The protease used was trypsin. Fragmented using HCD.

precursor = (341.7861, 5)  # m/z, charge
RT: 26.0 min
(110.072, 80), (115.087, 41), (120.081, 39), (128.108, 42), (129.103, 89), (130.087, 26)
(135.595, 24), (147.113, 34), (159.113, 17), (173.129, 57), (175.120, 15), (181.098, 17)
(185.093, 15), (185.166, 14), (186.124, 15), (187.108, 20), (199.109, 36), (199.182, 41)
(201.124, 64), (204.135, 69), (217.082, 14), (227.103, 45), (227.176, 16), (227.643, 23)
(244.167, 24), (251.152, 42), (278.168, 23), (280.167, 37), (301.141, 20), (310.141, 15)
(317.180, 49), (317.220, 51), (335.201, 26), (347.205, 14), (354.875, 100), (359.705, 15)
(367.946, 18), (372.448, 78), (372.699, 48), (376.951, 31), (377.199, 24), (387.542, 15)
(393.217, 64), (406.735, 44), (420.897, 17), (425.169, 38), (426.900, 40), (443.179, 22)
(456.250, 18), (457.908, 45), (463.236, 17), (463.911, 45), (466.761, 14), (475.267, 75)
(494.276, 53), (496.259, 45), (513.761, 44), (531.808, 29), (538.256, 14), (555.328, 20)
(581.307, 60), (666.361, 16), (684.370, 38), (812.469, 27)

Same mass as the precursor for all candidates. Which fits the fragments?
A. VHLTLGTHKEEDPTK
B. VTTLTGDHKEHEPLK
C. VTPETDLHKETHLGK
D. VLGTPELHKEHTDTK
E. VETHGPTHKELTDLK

The answer is C.

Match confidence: 99%
Peak labels: 110.072 -> imm H; 129.103 -> y1-H2O; 130.087 -> y1-NH3; 147.113 -> y1; 159.113 -> y3²⁺; 173.129 -> a2; 181.098 -> internal TP-H2O; 186.124 -> y2-H2O; 187.108 -> y2-NH3; 199.109 -> internal TP; 201.124 -> b2; 204.135 -> y2; 217.082 -> internal TD; 227.103 -> internal PE; 227.643 -> y4²⁺; 251.152 -> internal LH; 278.168 -> y5²⁺; 280.167 -> b3-H2O; 317.180 -> y8³⁺; 317.220 -> y3; 354.875 -> y9³⁺; 393.217 -> y10³⁺; 406.735 -> y7²⁺; 426.900 -> y11³⁺; 443.179 -> internal PETD; 475.267 -> y8²⁺; 494.276 -> internal DLHK; 531.808 -> y9²⁺; 555.328 -> y5; 666.361 -> y6-H2O; 684.370 -> y6; 812.469 -> y7